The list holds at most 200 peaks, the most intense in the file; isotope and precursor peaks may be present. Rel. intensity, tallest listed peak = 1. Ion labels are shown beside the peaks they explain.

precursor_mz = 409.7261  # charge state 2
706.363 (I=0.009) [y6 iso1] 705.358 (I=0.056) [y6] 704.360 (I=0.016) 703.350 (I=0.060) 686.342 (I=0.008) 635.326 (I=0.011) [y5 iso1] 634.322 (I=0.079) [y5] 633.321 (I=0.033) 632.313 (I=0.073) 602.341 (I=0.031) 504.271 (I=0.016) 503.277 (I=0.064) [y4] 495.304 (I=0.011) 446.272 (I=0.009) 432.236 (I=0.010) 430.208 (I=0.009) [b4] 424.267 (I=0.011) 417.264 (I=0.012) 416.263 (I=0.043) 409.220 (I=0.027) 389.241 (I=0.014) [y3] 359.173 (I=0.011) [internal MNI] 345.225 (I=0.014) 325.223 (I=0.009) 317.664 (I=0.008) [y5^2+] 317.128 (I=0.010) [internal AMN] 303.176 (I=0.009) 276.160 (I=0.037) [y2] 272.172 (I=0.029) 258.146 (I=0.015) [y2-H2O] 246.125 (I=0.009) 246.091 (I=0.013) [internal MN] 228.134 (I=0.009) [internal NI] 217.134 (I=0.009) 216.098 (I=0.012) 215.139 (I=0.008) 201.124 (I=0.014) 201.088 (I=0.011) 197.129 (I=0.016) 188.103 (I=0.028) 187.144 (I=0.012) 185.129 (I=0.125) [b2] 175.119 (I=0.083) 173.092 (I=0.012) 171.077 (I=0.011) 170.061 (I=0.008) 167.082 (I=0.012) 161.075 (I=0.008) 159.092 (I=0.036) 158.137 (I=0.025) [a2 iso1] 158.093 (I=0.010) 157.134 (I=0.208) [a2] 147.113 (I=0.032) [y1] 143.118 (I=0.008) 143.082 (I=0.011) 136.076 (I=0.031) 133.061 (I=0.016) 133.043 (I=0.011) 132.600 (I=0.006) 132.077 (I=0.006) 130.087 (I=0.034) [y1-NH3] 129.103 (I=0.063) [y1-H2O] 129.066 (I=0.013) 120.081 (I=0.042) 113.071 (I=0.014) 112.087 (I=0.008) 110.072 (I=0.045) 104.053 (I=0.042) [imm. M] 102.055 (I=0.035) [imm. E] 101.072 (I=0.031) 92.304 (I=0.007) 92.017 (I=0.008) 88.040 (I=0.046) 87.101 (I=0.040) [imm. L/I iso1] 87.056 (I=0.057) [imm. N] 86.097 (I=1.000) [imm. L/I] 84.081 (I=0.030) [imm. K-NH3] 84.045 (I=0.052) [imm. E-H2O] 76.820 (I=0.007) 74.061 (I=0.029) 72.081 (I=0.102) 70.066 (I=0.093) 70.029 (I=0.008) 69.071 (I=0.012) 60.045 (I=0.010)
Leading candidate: LAMNIEK 99%
Mods: none | Elemental formula: C35H63N9O11S | Calculated monoisotopic mass: 817.4368 Da | Matched intensity: 62% | Bond coverage: 6 of 6 | Source protein: Eukaryotic translation initiation factor 3 subunit E (Eif3e, P60229) | Location: 418-424 | Protein's organism: Mus musculus | Neutral mass: 817.438 Da | Order not fixed by the main ion series: none

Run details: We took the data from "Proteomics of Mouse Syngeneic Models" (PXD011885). Sample origin: Mus musculus. Experimental condition: strain: MC38; tumor type: colorectal cancer; extract: membrane-enriched fraction. The protease used was trypsin. Mass spectrometer: Q Exactive. Fragmentation method: HCD.